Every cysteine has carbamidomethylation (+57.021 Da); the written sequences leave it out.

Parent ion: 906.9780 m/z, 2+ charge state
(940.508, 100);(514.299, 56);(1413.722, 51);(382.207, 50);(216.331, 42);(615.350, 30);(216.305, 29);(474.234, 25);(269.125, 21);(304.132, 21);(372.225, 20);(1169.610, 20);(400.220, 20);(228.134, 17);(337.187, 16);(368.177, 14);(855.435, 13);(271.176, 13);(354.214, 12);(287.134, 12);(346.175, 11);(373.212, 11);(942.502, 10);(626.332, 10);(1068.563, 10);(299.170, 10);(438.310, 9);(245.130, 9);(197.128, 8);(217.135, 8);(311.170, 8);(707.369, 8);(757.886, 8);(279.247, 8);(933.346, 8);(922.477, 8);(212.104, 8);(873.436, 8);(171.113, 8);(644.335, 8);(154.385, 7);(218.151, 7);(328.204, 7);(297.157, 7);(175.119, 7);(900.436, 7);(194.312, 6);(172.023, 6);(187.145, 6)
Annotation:
mz,ion
218.15,y2+ +AK
514.30,y5+ +PAQ
615.35,y6+ +T
940.51,y9+ +PEV
1068.56,y10+ +Q
1169.61,y11+ +T
1413.72,y13+ +PF
707.37,y13++
757.89,y14++ +T
171.11,b2+ +LG
228.13,b3+ +G
299.17,b4+ +A
400.22,b5+ +T
644.34,b7+ +PF
873.44,b9+ +TQ
382.21,b5-H2O+
626.33,b7-H2O+
855.44,b9-H2O+
271.18,a4+
372.23,a5+
217.14,int(PF-CO)
245.13,int(PF)
287.13,int(GGAT)
297.16,int(PAQ)
346.18,int(TPF)
474.23,int(PFTQ)
Proposed sequence: LGGATPFTQPEVTPAQAK (confident, 99%)
Explained intensity: 66%
Cleavages seen: 10 of 17
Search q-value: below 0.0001
Source protein: AP2-associated protein kinase 1 (AAK1, H2XJE8)
Organism: Bos taurus
Residues the ladder does not order: L1-G2, P6-F7, P10-V12, P14-Q16, A17-K18

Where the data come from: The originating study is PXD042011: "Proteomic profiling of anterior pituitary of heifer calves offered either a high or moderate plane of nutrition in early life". Source organism: Bos taurus. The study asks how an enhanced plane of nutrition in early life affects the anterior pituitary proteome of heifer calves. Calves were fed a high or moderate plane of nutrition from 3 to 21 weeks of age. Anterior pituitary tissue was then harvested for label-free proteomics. Experimental condition: material: anterior pituitary; time: 21 weeks of age. Protein cleavage by trypsin. Precursors were fragmented using HCD; instrument: Q Exactive HF.